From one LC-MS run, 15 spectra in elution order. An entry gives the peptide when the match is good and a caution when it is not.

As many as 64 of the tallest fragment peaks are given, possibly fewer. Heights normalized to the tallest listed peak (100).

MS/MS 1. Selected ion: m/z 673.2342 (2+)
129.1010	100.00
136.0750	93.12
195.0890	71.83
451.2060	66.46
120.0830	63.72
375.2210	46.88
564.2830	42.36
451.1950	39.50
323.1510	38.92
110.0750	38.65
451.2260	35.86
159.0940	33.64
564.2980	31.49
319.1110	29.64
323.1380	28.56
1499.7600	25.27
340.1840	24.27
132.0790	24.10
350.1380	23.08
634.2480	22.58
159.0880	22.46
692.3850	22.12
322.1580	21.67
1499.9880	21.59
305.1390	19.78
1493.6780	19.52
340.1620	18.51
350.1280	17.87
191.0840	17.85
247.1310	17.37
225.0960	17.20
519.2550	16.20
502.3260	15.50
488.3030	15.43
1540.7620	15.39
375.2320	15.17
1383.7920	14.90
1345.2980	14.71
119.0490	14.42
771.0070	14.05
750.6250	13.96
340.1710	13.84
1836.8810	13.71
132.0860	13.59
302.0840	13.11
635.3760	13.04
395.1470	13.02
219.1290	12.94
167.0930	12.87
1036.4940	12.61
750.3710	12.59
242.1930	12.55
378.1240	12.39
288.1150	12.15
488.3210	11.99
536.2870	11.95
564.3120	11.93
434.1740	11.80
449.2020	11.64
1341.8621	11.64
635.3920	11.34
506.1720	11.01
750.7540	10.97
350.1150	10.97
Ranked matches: no peptide assigned

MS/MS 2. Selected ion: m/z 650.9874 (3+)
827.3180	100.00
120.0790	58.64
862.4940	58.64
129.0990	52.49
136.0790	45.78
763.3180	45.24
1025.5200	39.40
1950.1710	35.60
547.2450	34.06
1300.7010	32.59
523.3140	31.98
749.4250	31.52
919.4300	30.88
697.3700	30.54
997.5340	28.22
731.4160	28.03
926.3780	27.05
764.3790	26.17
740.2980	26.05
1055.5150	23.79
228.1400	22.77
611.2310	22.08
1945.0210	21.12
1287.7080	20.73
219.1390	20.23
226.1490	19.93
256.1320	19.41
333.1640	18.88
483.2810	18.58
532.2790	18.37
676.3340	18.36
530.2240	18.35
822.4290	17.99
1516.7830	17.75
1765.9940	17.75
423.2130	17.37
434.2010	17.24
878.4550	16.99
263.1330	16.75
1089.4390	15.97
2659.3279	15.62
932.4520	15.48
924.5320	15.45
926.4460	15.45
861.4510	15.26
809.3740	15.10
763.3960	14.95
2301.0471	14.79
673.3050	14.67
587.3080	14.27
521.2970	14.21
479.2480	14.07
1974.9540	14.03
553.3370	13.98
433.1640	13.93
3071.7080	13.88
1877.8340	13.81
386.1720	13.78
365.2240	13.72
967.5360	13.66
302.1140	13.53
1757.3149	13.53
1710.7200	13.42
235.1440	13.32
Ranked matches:
1. FKSSVISIYVSESM[Oxidation]DRS (confidence 0.90)
Share of listed intensity explained: 31%
Species: Homo sapiens
Order taken from the database: F1-S7, S13-S17
Matched peaks: 611.2310: y5+; 740.2980: y6+; 827.3180: y7+; 926.3780: y8+; 1089.4390: y9+; 749.4250: b7+; 862.4940: b8+; 547.2450: y5-CH4SO+; 763.3180: y7-CH4SO+; 532.2790: b5-NH3+; 731.4160: b7-H2O+; 120.0790: immonium F

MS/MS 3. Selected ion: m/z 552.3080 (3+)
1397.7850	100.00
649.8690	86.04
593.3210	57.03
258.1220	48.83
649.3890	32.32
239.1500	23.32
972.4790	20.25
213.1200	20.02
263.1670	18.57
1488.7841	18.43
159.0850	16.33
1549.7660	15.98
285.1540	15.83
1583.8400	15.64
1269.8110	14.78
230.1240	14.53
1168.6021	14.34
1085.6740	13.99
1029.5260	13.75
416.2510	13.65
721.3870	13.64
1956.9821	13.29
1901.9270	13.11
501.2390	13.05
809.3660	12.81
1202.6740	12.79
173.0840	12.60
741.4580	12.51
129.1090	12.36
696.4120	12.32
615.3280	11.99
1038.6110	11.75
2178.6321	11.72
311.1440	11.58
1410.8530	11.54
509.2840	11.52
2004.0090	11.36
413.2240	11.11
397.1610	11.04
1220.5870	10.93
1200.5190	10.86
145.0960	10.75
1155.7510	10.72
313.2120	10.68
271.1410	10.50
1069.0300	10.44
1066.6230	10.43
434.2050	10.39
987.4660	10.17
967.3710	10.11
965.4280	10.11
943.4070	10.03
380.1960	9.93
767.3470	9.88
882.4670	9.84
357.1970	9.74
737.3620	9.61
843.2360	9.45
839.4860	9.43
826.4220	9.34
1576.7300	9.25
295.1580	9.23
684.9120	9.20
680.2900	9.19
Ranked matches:
1. AWVIGSVVARAEGSPR (confidence 0.90)
Share of listed intensity explained: 34%
Species: Homo sapiens
Order taken from the database: G5-R16
Matched peaks: 593.3210: y12++; 649.8690: y13++; 1397.7850: y14+; 1583.8400: y15+; 258.1220: b2+; 357.1970: b3+; 826.4220: y8-NH3+; 413.2240: y8-H2O++; 1168.6021: y12-NH3+; 509.2840: b5-H2O+

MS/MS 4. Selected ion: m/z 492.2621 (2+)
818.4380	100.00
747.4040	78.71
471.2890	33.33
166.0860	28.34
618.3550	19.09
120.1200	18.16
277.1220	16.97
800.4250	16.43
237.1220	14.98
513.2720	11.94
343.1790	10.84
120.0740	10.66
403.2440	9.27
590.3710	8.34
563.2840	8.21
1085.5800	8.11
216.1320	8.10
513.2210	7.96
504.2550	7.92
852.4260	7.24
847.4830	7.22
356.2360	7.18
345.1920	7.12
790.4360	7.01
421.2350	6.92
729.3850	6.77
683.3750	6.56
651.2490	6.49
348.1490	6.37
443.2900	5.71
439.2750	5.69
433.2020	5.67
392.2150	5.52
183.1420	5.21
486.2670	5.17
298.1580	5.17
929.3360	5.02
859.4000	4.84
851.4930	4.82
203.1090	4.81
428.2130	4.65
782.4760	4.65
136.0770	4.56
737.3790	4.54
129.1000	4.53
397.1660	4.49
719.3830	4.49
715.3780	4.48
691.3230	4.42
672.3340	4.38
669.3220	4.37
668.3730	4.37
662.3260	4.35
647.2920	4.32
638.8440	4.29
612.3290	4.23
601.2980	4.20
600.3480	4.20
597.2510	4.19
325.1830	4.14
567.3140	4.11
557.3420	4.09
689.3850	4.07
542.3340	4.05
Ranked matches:
1. KSVGVFEAF (confidence 0.95)
Share of listed intensity explained: 49%
Species: Homo sapiens
Order taken from the database: K1-S2, G4-V5
Matched peaks: 166.0860: y1+; 237.1220: y2+; 669.3220: y6+; 216.1320: b2+; 471.2890: b5+; 618.3550: b6+; 747.4040: b7+; 818.4380: b8+; 348.1490: y3-H2O+; 600.3480: b6-H2O+; 729.3850: b7-H2O+; 800.4250: b8-H2O+

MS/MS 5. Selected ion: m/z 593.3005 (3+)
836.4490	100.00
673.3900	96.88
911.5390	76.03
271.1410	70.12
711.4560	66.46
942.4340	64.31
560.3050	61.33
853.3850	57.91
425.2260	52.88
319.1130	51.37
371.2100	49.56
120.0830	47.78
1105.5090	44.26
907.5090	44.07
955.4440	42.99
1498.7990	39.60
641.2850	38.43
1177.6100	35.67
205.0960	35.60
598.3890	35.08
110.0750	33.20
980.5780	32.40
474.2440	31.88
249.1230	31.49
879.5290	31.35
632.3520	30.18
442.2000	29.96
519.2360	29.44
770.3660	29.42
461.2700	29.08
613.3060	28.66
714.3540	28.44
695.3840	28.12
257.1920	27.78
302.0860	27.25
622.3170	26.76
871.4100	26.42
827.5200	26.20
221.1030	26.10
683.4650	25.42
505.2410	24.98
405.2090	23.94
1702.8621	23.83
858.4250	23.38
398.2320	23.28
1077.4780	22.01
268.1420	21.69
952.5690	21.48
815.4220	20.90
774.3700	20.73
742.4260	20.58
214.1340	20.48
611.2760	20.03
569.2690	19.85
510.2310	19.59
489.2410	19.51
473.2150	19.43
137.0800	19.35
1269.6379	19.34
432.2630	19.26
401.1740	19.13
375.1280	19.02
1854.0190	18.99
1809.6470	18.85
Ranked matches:
1. ESRSFYTAYLQRLSG (confidence 0.90)
Share of listed intensity explained: 28%
Species: Homo sapiens
Order taken from the database: E1-T7, R12-S14
Matched peaks: 432.2630: y4+; 560.3050: y5+; 673.3900: y6+; 836.4490: y7+; 907.5090: y8+; 871.4100: b7+; 942.4340: b8+; 1105.5090: b9+; 1702.8621: b14+; 442.2000: b4-H2O+; 853.3850: b7-H2O+; 120.0830: immonium F

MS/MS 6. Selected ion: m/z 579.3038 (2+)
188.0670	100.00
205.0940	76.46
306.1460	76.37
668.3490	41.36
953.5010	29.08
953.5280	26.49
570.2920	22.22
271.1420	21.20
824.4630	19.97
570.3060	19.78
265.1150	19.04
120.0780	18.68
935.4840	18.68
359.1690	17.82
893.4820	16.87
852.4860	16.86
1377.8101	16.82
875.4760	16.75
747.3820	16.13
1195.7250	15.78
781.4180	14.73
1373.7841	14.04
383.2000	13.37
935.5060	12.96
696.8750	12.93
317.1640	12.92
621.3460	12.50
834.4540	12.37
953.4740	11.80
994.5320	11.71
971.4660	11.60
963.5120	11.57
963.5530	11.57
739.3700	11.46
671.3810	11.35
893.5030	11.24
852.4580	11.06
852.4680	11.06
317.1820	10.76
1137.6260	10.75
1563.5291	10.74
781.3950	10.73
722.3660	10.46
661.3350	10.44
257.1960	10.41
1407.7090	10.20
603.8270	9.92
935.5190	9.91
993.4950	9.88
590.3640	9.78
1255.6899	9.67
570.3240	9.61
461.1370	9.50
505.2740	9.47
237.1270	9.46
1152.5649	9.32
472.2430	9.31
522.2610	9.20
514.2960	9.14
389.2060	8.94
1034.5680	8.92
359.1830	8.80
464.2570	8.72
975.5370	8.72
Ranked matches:
1. YTKFQIATW (confidence 0.95)
Share of listed intensity explained: 44%
Species: Homo sapiens
Order taken from the database: K3-Q5
Matched peaks: 205.0940: y1+; 306.1460: y2+; 893.4820: y7+; 994.5320: y8+; 265.1150: b2+; 668.3490: b5+; 781.4180: b6+; 852.4580: b7+; 953.5010: b8+; 359.1690: y3-H2O+; 472.2430: y4-H2O+; 747.3820: y6-H2O+; 875.4760: y7-H2O+; 522.2610: b4-H2O+; 834.4540: b7-H2O+; 935.5060: b8-H2O+; 237.1270: a2+; 824.4630: a7+; 570.2920: prec-H2O++; 505.2740: internal-TKFQ; 120.0780: immonium F

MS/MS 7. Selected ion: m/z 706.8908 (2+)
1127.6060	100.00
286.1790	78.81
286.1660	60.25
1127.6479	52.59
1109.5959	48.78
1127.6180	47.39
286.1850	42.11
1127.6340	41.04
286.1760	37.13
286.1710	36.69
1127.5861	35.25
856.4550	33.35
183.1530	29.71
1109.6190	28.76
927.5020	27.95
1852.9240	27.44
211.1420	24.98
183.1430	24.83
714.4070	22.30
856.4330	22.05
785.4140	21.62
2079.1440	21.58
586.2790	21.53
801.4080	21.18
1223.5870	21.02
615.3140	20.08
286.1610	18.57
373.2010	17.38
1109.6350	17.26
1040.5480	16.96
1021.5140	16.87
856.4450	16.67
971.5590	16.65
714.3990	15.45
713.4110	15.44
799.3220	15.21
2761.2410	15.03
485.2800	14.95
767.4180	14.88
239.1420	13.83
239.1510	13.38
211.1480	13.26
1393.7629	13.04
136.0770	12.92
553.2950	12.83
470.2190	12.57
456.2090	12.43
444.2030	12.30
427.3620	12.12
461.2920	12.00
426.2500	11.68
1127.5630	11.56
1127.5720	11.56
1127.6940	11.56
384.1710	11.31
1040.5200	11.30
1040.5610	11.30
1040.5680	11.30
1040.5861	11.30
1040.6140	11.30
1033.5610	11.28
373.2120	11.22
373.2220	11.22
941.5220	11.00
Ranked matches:
1. KNVGESVAAALSPLG (confidence 0.90)
Share of listed intensity explained: 22%
Species: Homo sapiens
Order taken from the database: K1-S6, V7-A8, P13-G15
Matched peaks: 286.1760: y3+; 373.2120: y4+; 615.3140: b6+; 785.4140: b8+; 856.4550: b9+; 927.5020: b10+; 1040.5680: b11+; 1127.6060: b12+; 767.4180: b8-H2O+; 1109.5959: b12-H2O+

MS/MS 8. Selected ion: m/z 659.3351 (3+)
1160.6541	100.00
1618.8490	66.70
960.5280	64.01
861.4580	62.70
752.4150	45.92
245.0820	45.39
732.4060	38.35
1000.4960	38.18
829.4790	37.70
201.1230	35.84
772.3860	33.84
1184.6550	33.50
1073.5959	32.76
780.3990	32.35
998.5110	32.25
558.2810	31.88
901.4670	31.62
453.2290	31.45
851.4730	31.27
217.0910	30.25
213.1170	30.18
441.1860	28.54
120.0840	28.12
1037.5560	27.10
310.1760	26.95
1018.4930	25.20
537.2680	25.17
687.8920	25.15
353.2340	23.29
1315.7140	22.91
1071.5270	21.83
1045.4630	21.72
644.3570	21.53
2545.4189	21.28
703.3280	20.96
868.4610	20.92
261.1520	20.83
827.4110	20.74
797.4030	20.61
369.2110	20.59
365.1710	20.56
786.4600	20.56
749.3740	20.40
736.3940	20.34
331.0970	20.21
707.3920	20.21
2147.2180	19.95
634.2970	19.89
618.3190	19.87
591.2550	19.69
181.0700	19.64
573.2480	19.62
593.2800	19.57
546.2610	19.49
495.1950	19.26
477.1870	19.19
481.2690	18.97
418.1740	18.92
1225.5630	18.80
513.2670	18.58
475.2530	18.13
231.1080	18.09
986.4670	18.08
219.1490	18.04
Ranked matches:
1. EDLDETISIVEANPRKF (confidence 0.99)
Share of listed intensity explained: 21%
Species: Homo sapiens
Order taken from the database: E1-L3, T6-I7, S8-I9, E11-F17
Matched peaks: 861.4580: y7+; 960.5280: y8+; 1160.6541: y10+; 687.8920: y12++; 752.4150: y13++; 1618.8490: y14+; 644.3570: y5-NH3+

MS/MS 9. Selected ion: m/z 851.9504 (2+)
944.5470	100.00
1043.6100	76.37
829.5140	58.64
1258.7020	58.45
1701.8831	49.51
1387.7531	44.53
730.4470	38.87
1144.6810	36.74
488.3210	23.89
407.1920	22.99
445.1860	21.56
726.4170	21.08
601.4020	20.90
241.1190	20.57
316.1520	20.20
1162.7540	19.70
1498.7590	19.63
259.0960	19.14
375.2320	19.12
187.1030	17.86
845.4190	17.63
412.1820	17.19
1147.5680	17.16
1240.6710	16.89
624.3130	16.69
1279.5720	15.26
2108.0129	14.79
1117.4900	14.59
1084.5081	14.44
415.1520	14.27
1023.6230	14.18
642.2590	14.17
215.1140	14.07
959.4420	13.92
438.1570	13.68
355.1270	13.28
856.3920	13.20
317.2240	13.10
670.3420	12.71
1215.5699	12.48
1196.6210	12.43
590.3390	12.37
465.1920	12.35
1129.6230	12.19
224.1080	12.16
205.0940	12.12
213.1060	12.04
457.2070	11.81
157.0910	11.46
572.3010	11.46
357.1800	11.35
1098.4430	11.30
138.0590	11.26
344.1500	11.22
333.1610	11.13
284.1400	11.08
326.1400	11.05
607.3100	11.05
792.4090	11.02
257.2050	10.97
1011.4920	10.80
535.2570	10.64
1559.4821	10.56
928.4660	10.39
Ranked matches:
1. SVEENTVDVEILRVT (confidence 0.99)
Share of listed intensity explained: 42%
Species: Homo sapiens
Order taken from the database: S1-E3, N5-T6, R13-V14
Matched peaks: 375.2320: y3+; 488.3210: y4+; 601.4020: y5+; 730.4470: y6+; 829.5140: y7+; 944.5470: y8+; 1043.6100: y9+; 1258.7020: y11+; 1387.7531: y12+; 316.1520: b3+; 445.1860: b4+; 1215.5699: b11+; 792.4090: b14++; 1240.6710: y11-H2O+; 1498.7590: y13-H2O+

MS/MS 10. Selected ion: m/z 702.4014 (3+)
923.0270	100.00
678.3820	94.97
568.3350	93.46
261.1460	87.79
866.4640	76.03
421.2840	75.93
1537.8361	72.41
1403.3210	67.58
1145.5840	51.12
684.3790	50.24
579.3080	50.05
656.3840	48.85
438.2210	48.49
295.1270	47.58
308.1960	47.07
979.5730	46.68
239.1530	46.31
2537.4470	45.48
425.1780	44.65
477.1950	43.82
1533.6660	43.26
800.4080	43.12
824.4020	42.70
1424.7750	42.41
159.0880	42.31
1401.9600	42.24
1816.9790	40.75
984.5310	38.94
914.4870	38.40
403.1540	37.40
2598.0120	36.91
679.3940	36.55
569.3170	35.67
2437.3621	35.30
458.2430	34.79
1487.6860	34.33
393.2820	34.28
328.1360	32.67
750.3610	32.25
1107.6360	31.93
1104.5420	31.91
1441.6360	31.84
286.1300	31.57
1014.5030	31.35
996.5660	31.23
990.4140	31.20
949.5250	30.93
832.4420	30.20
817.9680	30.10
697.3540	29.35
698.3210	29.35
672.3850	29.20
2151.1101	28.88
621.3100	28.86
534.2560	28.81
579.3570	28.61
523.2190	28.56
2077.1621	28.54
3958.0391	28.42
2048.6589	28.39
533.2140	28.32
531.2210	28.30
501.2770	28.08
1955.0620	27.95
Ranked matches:
1. NTLHLVSTTKTEVIPPLIE (confidence 0.90)
Share of listed intensity explained: 29%
Species: Homo sapiens
Order taken from the database: N1-V6, S7-T8, T9-V13, P16-L17
Matched peaks: 261.1460: y2+; 568.3350: y5+; 678.3820: b6+; 866.4640: b8+; 1424.7750: b13+; 1537.8361: b14+; 817.9680: b15++; 923.0270: b17++; 979.5730: b18++; 949.5250: b9-H2O+; 308.1960: internal-IPP; 421.2840: internal-IPPL

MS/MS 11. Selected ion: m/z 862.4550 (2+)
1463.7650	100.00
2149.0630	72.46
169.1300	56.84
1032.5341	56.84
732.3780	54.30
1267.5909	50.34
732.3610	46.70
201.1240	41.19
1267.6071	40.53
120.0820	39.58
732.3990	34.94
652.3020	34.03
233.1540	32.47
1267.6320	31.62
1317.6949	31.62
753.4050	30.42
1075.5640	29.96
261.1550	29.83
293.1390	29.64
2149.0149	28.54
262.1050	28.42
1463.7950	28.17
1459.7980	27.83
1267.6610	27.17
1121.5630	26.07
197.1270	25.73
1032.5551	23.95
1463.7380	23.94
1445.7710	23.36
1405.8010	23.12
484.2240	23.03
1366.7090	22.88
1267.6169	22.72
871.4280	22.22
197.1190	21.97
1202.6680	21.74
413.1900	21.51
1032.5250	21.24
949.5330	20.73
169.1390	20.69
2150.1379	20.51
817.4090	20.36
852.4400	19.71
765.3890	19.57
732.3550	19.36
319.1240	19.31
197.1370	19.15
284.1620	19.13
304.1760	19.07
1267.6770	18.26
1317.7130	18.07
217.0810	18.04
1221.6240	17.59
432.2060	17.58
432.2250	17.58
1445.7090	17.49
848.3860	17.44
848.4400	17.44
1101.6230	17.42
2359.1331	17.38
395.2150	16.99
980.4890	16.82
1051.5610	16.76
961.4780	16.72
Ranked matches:
1. LFPVSEAQVHLALGDQ (confidence 0.90)
Share of listed intensity explained: 19%
Species: Homo sapiens
Order taken from the database: L1-F2, S5-E6, A7-A12, D15-Q16
Matched peaks: 262.1050: y2+; 319.1240: y3+; 432.2060: y4+; 1051.5610: y10+; 1267.6320: y12+; 1366.7090: y13+; 1463.7380: y14+; 732.3780: y14++; 261.1550: b2+; 1405.8010: b13+; 1445.7710: b14-NH3+; 120.0820: immonium F

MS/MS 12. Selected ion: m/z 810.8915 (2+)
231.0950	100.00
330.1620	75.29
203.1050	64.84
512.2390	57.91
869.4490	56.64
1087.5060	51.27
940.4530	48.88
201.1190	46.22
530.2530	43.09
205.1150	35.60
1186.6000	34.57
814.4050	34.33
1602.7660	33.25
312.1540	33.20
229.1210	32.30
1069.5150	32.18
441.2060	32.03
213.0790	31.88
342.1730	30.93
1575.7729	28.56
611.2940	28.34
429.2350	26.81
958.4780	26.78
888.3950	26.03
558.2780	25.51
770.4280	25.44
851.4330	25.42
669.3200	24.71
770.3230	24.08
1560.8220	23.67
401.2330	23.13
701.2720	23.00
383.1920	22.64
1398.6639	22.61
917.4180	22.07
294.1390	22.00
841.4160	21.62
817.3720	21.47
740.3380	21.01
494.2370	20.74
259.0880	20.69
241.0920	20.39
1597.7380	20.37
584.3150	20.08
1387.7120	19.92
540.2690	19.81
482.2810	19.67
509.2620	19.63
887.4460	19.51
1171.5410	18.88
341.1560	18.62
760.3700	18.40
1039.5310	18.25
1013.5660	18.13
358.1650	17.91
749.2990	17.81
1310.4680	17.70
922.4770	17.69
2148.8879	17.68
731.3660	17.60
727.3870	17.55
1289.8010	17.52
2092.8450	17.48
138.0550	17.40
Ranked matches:
1. TEVVEETVAEVTEVS (confidence 0.90)
Share of listed intensity explained: 35%
Species: Homo sapiens
Order taken from the database: T1-E2, E6-V8, T12-E13, V14-S15
Matched peaks: 205.1150: y2+; 231.0950: b2+; 330.1620: b3+; 429.2350: b4+; 558.2780: b5+; 887.4460: b8+; 958.4780: b9+; 1087.5060: b10+; 1186.6000: b11+; 312.1540: b3-H2O+; 540.2690: b5-H2O+; 669.3200: b6-H2O+; 940.4530: b9-H2O+; 1069.5150: b10-H2O+; 1398.6639: b13-H2O+; 203.1050: a2+

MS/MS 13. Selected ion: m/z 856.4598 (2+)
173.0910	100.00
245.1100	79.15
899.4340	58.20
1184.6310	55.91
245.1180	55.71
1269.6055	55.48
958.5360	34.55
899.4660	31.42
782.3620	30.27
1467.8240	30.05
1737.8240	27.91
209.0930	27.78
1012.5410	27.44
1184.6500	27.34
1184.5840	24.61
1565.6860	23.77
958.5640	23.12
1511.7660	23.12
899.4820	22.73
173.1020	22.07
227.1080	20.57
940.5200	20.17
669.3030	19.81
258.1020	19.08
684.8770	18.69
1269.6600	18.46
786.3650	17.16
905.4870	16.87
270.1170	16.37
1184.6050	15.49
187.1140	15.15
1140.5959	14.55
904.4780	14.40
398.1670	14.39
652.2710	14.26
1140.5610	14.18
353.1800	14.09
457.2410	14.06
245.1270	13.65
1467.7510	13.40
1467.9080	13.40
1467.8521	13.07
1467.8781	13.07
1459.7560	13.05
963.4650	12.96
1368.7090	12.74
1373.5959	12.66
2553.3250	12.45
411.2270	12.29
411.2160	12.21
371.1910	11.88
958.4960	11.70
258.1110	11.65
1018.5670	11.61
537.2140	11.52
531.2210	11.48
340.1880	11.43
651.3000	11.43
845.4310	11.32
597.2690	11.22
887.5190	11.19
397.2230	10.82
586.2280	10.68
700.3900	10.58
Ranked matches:
1. IPITYPTTAPEIAVPE (confidence 0.35)
2. something unlisted (confidence 0.65)
Matched peaks: 245.1100: y2+; 958.5360: b9+; 1184.6310: b11+; 1467.8240: b14+; 1269.6600: y12-H2O+; 940.5200: b9-H2O+

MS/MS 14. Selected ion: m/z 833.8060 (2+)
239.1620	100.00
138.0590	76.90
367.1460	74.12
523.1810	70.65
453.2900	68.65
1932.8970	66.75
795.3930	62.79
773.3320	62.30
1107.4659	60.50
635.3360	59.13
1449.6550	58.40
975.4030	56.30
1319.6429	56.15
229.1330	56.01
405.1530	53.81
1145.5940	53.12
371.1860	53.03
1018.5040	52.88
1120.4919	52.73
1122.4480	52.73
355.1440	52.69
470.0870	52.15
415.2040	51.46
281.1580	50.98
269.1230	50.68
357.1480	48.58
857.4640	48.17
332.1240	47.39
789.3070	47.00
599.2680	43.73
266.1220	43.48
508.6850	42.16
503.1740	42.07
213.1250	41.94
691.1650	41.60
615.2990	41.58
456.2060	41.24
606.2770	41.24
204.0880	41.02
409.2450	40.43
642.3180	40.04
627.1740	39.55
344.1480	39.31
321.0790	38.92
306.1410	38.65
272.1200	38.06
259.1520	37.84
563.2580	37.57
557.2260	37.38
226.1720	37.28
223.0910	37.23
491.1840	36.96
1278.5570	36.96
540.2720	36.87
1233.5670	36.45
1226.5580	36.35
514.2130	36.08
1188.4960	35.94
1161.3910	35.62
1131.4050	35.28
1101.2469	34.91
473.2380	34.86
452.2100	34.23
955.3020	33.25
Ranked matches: no reliable match

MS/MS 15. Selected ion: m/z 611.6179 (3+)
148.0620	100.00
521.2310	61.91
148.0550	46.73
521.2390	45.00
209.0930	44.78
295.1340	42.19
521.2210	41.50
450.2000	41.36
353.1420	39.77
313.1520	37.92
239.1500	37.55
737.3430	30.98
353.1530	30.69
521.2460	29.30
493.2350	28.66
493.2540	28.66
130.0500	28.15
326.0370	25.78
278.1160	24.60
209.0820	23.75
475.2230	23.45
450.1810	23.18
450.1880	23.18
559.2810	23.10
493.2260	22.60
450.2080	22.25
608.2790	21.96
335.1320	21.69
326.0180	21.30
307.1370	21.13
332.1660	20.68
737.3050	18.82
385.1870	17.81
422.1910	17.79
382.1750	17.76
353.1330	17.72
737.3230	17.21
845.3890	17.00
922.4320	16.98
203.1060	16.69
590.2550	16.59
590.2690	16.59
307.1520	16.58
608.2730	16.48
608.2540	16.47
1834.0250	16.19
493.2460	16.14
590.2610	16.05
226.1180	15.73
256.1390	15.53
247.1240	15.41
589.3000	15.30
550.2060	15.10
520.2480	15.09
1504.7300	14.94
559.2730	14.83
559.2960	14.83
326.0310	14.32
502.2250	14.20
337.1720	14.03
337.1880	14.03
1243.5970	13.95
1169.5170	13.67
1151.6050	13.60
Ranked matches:
1. [Gln->pyro-Glu]-QPSGPASFPSTFSPAGSVE (confidence 0.90)
Share of listed intensity explained: 33%
Species: Homo sapiens
Order taken from the database: Q1-P2, S3-G4, F8-S13, P14-S17
Matched peaks: 148.0620: y1+; 247.1240: y2+; 559.2730: y6+; 209.0930: b2+; 353.1420: b4+; 450.2000: b5+; 521.2390: b6+; 608.2730: b7+; 130.0500: y1-H2O+; 278.1160: b3-H2O+; 335.1320: b4-H2O+; 590.2550: b7-H2O+; 737.3230: b8-H2O+; 1169.5170: b12-H2O+; 493.2460: a6+; 226.1180: internal-GPA; 313.1520: internal-SGPA

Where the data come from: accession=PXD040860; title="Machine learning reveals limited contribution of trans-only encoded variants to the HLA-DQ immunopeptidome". Sample species: Homo sapiens. Conditions of this sample: run type: fraction series; strain: IHW09052; material: HLA-homozygous B lymphoblastoid cells; medium: RPMI with 15% fetal bovine serum and sodium pyruvate; extract: HLA-DQ-bound peptides (SPVL3 antibody affinity eluate); fraction: RP-HPLC fraction 23. There was no protease digestion in this experiment. These spectra were measured on TripleTOF 5600.